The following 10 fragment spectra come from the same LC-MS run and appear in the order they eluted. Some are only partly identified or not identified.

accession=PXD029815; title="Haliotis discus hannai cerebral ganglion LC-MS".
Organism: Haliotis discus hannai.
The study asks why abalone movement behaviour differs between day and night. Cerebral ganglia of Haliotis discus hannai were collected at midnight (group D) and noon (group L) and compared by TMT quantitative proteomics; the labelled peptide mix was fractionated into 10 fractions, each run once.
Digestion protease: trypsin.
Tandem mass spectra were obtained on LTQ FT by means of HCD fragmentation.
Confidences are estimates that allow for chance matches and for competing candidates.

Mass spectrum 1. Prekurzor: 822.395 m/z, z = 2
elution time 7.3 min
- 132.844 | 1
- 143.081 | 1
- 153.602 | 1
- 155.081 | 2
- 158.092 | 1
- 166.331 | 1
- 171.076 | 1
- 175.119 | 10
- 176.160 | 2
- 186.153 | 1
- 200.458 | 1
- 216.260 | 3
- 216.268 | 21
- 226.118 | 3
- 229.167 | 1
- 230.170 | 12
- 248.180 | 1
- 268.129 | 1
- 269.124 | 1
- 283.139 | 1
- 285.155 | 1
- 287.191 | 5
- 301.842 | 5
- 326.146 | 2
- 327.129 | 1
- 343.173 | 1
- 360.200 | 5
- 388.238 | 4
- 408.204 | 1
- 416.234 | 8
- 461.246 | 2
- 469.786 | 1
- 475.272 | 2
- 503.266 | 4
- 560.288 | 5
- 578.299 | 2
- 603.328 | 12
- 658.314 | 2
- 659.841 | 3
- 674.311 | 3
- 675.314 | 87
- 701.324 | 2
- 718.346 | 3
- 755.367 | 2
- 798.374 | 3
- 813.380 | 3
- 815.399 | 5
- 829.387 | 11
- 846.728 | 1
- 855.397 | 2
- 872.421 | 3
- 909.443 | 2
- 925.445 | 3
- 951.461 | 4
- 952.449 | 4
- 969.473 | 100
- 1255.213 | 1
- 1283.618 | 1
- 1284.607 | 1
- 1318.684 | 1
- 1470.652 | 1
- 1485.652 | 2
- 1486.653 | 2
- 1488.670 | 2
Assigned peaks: 143.08 int. P(+15.99)G-CO, 155.08 int. PG, 158.09 y1-NH3, 171.08 int. P(+15.99)G, 175.12 y1, 230.17 tag ion, 268.13 int. GPP(+15.99), 287.19 b1, 327.13 int. GDPG, 343.17 y3-NH3, 360.20 y3, 388.24 a2, 408.20 y8²⁺, 416.23 b2, 461.25 y4, 475.27 a3, 503.27 b3, 560.29 b4, 675.31 b5, 701.32 y7-NH3, 718.35 y7, 798.37 y8-NH3, 815.40 y8, 829.39 b7, 855.40 y9-NH3, 872.42 y9, 951.46 y10-H2O, 952.45 y10-NH3, 969.47 y10
Best hit: (+229.16)-GESGDPGPP(+15.99)GSTGQR (0.70)

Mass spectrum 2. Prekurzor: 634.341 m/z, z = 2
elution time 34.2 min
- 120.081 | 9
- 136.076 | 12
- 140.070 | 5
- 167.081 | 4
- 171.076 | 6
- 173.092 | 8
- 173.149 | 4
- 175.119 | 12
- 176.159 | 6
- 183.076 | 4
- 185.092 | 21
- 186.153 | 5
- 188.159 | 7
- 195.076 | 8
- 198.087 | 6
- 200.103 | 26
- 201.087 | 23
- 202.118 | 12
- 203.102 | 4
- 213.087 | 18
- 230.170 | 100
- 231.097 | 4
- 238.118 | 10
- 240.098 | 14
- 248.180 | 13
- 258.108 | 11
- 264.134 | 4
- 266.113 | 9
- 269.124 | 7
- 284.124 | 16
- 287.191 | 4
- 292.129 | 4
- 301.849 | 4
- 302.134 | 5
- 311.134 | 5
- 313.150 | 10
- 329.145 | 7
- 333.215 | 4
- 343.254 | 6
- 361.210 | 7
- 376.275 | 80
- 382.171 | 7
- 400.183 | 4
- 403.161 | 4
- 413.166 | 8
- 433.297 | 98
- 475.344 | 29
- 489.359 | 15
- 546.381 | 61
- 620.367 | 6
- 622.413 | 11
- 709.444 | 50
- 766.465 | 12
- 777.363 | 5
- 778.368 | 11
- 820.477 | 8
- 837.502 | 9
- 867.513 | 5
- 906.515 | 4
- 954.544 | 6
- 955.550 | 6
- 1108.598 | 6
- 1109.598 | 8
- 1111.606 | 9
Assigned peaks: 136.08 imm(Y), 173.09 int. TA, 183.08 int. AE-H2O, 201.09 int. AE, 203.10 a2, 213.09 b2-H2O, 230.17 tag ion, 231.10 b2, 240.10 int. EQ-H2O, 258.11 int. EQ, 264.13 int. QY-CO, 284.12 b3-H2O, 292.13 int. QY, 302.13 b3, 311.13 int. AEQ-H2O, 329.15 int. AEQ, 376.28 y1, 413.17 b4-H2O, 433.30 y2, 546.38 y3, 709.44 y4, 820.48 y5-NH3, 837.50 y5
Best hit: ETAEQYLGK(+229.16) (0.99)

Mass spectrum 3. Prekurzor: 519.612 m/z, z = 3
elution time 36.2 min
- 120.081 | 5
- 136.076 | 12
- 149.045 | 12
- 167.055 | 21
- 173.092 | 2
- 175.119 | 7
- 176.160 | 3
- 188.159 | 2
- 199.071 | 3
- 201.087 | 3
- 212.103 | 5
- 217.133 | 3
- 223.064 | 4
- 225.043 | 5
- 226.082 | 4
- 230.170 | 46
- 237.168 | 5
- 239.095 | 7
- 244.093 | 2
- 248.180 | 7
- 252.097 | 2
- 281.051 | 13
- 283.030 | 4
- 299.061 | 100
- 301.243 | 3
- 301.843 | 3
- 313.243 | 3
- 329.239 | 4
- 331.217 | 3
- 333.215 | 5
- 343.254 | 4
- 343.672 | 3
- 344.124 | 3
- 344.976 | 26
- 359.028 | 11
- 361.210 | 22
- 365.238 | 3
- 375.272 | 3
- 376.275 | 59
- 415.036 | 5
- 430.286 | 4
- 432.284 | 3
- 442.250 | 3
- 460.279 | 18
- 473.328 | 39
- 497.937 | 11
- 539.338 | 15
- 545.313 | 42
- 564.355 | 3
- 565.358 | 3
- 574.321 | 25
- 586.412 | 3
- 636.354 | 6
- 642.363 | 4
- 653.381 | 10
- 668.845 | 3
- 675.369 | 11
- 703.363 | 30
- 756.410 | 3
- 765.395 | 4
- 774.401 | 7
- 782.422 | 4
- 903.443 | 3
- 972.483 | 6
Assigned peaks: 136.08 imm(Y), 230.17 tag ion, 333.22 a1, 361.21 b1, 376.28 y1, 432.28 a2, 460.28 b2, 539.34 y2, 574.32 b3, 636.35 y3-NH3, 653.38 y3, 675.37 a4, 703.36 b4, 765.40 y4-NH3, 774.40 b5, 782.42 y4, 903.44 b6
Best hit: (+229.16)-MVNEAENYK(+229.16) as its M+1 isotope (0.99)

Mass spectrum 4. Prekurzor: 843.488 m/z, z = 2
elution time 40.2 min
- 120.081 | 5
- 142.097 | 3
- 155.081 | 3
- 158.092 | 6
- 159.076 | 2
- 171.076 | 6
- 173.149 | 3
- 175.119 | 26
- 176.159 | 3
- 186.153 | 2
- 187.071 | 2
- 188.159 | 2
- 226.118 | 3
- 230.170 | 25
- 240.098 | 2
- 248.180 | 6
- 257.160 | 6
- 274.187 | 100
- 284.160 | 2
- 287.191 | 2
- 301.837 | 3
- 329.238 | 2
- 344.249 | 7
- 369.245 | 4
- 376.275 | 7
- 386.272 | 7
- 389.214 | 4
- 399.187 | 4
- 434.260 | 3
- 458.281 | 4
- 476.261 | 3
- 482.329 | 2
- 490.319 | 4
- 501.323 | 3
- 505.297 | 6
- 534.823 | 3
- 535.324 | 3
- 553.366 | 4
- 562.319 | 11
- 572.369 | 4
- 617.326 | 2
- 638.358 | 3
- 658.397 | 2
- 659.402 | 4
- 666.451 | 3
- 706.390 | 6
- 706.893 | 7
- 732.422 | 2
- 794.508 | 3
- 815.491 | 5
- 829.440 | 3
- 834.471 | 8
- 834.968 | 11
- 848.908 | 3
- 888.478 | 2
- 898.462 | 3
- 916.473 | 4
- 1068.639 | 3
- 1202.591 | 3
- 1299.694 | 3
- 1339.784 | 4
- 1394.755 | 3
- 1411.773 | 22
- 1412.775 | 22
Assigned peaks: 158.09 y1-NH3, 175.12 y1, 230.17 tag ion, 257.16 y2-NH3, 274.19 y2, 386.27 b1, 389.21 y3, 482.33 b2-NH3, 534.82 b7²⁺, 535.32 b7²⁺ M+1, 553.37 b3-NH3, 617.33 y5, 666.45 b4-NH3, 706.39 b10²⁺, 706.89 b10²⁺ M+1, 794.51 b5-NH3, 834.47 prec-NH3²⁺, 834.97 prec-NH3²⁺ M+1, 1068.64 b7, 1299.69 y11, 1394.76 b10-NH3, 1411.77 b10, 1412.78 b10 M+1
Best hit: (+229.16)-RIALQQEVEDVR as its M+1 isotope (0.60)

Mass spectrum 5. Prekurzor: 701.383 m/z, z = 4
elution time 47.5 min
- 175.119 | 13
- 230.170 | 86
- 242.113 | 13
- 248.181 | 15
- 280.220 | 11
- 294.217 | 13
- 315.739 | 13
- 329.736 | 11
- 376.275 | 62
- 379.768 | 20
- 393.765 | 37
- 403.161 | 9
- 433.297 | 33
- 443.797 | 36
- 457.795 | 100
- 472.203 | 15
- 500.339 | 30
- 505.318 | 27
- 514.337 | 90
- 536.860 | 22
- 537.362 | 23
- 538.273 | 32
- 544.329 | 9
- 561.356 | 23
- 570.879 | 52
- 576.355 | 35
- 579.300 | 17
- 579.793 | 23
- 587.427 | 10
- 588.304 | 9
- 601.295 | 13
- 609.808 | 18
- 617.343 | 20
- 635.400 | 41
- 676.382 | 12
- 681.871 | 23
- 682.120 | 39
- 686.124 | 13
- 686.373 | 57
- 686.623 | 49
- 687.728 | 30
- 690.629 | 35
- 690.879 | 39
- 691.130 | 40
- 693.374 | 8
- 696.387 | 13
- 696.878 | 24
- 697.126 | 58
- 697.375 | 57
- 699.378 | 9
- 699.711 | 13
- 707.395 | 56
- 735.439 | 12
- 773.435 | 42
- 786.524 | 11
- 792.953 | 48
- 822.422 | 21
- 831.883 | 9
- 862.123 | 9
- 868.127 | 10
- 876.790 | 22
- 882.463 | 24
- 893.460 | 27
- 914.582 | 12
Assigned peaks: 230.17 tag ion, 294.22 b1²⁺, 329.74 b2²⁺, 376.28 y1, 393.77 b3²⁺, 457.80 b4²⁺, 505.32 y2, 514.34 b5²⁺, 570.88 b6²⁺, 576.36 y3, 587.43 b1, 601.30 y8-NH3²⁺, 609.81 y8²⁺, 635.40 b7²⁺, 696.88 prec-H2O⁴⁺, 697.13 prec-NH3⁴⁺, 697.38 prec-NH3⁴⁺ M+1, 735.44 b9²⁺, 786.52 b3, 792.95 b10²⁺, 831.88 y12²⁺, 914.58 b4
Best hit: (+229.16)-K(+229.16)AQQLIEEADH(+15.99)RADM(+15.99)AEK(+229.16) (0.70)

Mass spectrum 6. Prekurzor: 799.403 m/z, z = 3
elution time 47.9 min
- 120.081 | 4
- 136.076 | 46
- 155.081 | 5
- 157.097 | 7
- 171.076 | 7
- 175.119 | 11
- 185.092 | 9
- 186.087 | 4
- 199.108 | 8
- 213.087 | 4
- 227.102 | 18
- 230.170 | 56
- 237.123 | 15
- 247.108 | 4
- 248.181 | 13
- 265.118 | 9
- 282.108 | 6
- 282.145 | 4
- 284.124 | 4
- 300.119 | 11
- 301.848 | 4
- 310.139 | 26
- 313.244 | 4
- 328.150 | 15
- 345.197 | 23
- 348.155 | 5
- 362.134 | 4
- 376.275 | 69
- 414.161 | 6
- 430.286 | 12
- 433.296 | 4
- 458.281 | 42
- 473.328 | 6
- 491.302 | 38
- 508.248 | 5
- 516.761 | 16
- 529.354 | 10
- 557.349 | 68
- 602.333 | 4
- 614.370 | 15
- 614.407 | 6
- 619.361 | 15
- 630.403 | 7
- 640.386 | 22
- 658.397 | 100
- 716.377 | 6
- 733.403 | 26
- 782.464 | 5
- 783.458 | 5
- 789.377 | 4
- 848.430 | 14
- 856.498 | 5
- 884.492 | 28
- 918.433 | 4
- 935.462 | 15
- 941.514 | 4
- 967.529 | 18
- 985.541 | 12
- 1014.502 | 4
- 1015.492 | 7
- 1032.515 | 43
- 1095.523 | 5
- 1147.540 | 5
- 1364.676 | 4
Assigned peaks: 136.08 imm(Y), 157.10 int. PS-CO, 185.09 int. PS, 199.11 int. TP, 213.09 int. DP, 227.10 int. PE, 230.17 tag ion, 237.12 int. TY-CO, 247.11 int. TY-H2O, 265.12 int. TY, 282.11 int. DPS-H2O, 300.12 int. DPS, 310.14 int. TPE-H2O, 328.15 int. TPE, 345.20 b1, 376.28 y1, 414.16 int. PSDN, 430.29 a2, 458.28 b2, 491.30 y2, 508.25 y7-NH3²⁺, 516.76 y7²⁺, 529.35 a3, 557.35 b3, 602.33 y3-NH3, 619.36 y3, 630.40 a4, 640.39 b4-H2O, 658.40 b4, 716.38 y4-NH3, 733.40 y4, 848.43 y5, 856.50 a6, 884.49 b6, 918.43 y6-NH3, 935.46 y6, 967.53 b7-H2O, 985.54 b7, 1014.50 y7-H2O, 1015.49 y7-NH3, 1032.52 y7, 1147.54 y8, 1364.68 b10
Best hit: (+229.16)-DLVTPETYTDPSDNQDK(+229.16) (0.99)

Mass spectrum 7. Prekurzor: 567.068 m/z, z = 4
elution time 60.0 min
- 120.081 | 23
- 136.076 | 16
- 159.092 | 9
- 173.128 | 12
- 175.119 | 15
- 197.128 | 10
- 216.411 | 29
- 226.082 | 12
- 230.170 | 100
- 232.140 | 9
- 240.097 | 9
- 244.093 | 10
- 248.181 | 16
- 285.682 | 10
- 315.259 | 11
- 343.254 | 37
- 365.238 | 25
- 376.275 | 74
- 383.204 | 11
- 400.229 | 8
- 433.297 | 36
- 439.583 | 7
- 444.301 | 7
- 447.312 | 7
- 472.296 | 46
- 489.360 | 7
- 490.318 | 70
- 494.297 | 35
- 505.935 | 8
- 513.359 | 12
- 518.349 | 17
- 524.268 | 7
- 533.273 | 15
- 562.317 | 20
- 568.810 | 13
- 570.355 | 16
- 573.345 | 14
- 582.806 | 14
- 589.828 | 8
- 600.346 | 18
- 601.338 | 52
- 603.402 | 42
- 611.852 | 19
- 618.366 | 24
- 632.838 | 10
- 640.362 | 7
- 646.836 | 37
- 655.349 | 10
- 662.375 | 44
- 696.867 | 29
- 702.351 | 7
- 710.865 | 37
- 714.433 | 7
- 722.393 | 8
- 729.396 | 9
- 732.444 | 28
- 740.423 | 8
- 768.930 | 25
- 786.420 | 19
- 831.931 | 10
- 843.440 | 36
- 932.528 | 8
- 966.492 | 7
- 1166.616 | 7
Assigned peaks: 230.17 tag ion, 315.26 a1, 343.25 b1, 376.28 y1, 444.30 a2, 472.30 b2, 490.32 y2, 562.32 y7²⁺, 573.35 a3, 601.34 b3, 603.40 y3, 611.85 y8²⁺, 662.38 y9²⁺, 729.40 b4, 740.42 y11²⁺, 768.93 y12²⁺, 786.42 b5, 843.44 b6
Best hit: (+229.16)-LEEQGGVTVQQIEINK(+229.16) with a sodium ion in place of a proton (+21.982 Da); the site is not settled (0.90)

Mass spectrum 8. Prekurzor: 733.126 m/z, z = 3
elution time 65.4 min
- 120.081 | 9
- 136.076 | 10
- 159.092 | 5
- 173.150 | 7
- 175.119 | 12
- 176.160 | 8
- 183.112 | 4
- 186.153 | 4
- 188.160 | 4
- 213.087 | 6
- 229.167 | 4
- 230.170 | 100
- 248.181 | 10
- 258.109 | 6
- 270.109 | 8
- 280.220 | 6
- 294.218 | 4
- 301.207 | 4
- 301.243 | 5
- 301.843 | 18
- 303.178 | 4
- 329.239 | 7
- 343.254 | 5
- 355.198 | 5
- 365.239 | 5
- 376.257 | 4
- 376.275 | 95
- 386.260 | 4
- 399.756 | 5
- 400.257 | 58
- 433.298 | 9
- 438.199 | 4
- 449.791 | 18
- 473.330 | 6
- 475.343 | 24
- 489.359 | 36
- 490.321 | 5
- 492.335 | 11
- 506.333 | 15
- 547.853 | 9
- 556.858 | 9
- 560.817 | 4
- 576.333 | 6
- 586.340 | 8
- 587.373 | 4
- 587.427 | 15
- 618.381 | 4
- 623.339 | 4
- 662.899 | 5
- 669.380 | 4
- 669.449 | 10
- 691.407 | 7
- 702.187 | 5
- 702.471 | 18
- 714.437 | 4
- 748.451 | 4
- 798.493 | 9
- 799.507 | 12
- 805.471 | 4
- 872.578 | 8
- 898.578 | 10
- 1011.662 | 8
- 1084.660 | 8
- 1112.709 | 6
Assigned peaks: 213.09 int. PD, 230.17 tag ion, 270.11 int. PN(+0.98)G, 294.22 b1²⁺, 376.28 y1, 400.26 b3²⁺, 449.79 b4²⁺, 489.36 y2, 506.33 b5²⁺, 547.85 b6-H2O²⁺, 556.86 b6²⁺, 587.43 b1, 623.34 int. PDVITP, 662.90 b8²⁺, 691.41 b9²⁺, 702.47 y4, 799.51 b3, 805.47 y13²⁺, 872.58 y6, 898.58 b4, 1011.66 b5, 1084.66 y8, 1112.71 b6
Best hit: (+229.16)-K(+229.16)PDVITPN(+0.98)GLNVIK(+229.16) as its M+1 isotope (0.90)

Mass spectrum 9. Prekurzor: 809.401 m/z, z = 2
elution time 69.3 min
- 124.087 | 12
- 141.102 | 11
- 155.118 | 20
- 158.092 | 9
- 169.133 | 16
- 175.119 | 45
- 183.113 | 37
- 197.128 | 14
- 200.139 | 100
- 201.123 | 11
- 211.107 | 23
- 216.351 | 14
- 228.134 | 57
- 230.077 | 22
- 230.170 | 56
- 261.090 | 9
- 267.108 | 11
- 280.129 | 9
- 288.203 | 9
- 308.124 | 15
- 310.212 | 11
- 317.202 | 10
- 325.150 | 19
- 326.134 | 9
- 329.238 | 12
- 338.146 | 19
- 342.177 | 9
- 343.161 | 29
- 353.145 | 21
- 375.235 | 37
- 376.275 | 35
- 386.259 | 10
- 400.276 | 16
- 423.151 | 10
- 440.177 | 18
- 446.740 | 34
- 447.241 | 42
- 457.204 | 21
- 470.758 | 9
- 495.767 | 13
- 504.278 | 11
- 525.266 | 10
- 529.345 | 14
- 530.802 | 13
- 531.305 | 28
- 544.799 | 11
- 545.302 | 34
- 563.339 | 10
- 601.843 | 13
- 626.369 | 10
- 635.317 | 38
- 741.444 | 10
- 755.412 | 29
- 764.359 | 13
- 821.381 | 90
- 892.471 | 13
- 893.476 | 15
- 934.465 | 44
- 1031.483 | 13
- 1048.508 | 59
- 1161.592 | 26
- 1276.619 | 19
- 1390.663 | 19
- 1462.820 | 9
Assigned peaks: 158.09 y1-NH3, 175.12 y1, 183.11 int. SL-H2O, 200.14 a2, 201.12 int. SL, 211.11 b2-NH3, 228.13 b2, 230.08 int. ND, 261.09 int. EM, 288.20 y2, 325.15 b3-NH3, 342.18 b3, 343.16 int. LND, 375.24 y3, 440.18 b4-NH3, 457.20 b4, 504.28 y4, 635.32 y5, 764.36 y6, 821.38 y7, 934.47 y8, 1031.48 y9-NH3, 1048.51 y9, 1161.59 y10, 1276.62 y11, 1390.66 y12
Best hit: NLNDLNLGEMESLR (0.99)

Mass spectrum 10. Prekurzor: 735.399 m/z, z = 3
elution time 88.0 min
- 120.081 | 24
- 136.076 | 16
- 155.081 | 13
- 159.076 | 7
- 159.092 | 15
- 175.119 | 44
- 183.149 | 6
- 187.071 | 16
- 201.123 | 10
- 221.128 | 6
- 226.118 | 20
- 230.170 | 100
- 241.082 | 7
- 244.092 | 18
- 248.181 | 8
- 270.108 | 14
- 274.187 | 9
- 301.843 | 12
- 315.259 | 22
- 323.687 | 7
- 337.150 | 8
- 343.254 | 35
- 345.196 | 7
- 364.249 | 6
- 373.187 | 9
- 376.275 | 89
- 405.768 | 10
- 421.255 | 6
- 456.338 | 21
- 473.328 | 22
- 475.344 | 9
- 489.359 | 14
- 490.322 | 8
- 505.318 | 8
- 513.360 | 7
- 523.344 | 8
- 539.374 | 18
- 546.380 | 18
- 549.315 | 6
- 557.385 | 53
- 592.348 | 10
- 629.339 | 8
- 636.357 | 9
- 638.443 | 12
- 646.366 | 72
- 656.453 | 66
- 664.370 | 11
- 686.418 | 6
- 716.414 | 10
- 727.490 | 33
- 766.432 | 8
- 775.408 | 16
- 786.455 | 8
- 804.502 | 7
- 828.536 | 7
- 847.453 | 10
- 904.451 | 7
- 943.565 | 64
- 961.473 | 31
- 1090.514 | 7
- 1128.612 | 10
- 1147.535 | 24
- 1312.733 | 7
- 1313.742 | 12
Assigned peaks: 120.08 imm(F), 159.08 int. GE-CO, 175.12 y1, 187.07 int. GE, 201.12 int. TV, 226.12 int. PQ, 230.17 tag ion, 244.09 int. GEG, 274.19 y2, 315.26 a1, 323.69 y5²⁺, 343.25 b1, 373.19 int. PQF, 421.26 y3, 456.34 b2, 539.37 b3-H2O, 549.32 y4, 557.39 b3, 629.34 y5-NH3, 638.44 b4-H2O, 646.37 y5, 656.45 b4, 727.49 b5, 775.41 y6, 828.54 b6, 904.45 y7, 943.57 b7, 961.47 y8, 1090.51 y9, 1147.54 y10
Best hit: (+229.16)-LLTVATDLGEGEEPQFVR as its M+1 isotope (0.99)